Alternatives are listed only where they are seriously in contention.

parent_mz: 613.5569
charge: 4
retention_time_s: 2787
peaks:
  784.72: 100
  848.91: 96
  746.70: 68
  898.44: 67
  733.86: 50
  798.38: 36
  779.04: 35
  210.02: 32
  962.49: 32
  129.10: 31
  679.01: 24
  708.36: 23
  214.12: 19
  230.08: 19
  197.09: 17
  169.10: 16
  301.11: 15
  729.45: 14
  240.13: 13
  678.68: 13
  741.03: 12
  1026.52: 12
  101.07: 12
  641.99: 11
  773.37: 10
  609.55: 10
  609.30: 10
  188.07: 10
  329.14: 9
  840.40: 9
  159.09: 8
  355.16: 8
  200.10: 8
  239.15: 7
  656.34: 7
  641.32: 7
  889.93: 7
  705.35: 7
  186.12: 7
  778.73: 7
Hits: {"VNDAQKVTEGQQERLERQHW": "99%"}
Mods: none
Molecular formula: C103H163N35O35
Share of listed intensity explained: 73%
Bonds covered: 12 of 19
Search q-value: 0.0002
Protein match: Transcription intermediary factor 1-beta (TRIM28, Q13263)
Precursor neutral mass: 2450.198 Da
Residues whose order the peaks leave open: Q12-E16, R17-W20
Peak assignments:
y9++ 641.32
y10++ 705.35
y11++ 733.86
y12++ 798.38
y13++ 848.91
y14++ 898.44
y15++ 962.49
y15+++ 641.99
y16++ 1026.52
y17+++ 708.36
y18+++ 746.70
y19+++ 784.72
b2 214.12
b3 329.14
b6 656.34
b16+++ 609.30
y13-NH3++ 840.40
y14-NH3++ 889.93
b2-NH3 197.09
a2 186.12
internal-AQ 200.10
internal-ND 230.08
internal-NDA 301.11
Imm-Q 101.07
Imm-W 159.09

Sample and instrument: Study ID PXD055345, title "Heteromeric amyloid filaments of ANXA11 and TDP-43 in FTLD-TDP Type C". Derived from Homo sapiens. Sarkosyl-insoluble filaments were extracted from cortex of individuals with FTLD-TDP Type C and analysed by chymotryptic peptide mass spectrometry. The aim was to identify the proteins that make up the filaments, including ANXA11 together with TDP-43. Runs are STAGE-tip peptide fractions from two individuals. Sample conditions: material: prefrontal cortex, sarkosyl-insoluble filament extract; clinical group: FTLD-TDP type C; extract: sarkosyl-insoluble, chymotrypsin digest; fraction: 2. Digestion was done with chymotrypsin. Setup: Q Exactive Plus, HCD.